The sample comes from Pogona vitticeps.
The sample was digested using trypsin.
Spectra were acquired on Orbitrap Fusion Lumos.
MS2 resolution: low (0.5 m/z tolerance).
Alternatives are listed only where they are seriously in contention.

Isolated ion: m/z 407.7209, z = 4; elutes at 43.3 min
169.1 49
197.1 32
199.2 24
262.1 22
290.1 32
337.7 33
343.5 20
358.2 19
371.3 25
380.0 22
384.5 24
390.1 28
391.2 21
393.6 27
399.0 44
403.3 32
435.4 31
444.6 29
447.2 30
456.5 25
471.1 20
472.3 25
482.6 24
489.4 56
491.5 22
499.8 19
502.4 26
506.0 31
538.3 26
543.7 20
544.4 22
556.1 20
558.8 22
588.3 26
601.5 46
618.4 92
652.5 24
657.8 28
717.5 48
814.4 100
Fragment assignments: y3 = 489.4, y5 = 717.5, y8+++ = 337.7, b2 = 290.1, b6++ = 358.2, b8++ = 456.5, a2 = 262.1, b7-H2O++ or y6-H2O++ = 399.0, y11+++ or b8-H2O++ = 447.2, b4-H2O or y3-NH3 = 472.3, y8++ or b9++ = 506.0, y4 or b5 = 618.4, b7 or y6 = 814.4
Best candidate: C[+57.0215]ELSKPVPVEWRK 99%
Formula: C73H118N20O20S
Calculated monoisotopic mass: 1626.8552 Da
Bonds covered: 5 of 12
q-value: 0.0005
Protein: Obscurin isoform X1 (OBSCN, A0ABM5GMK9)
Organism: Pogona vitticeps
Measured neutral mass: 1626.854 Da
Order taken from the database: C1-E2, L3-K5, V7-P8, V9-E10, W11-K13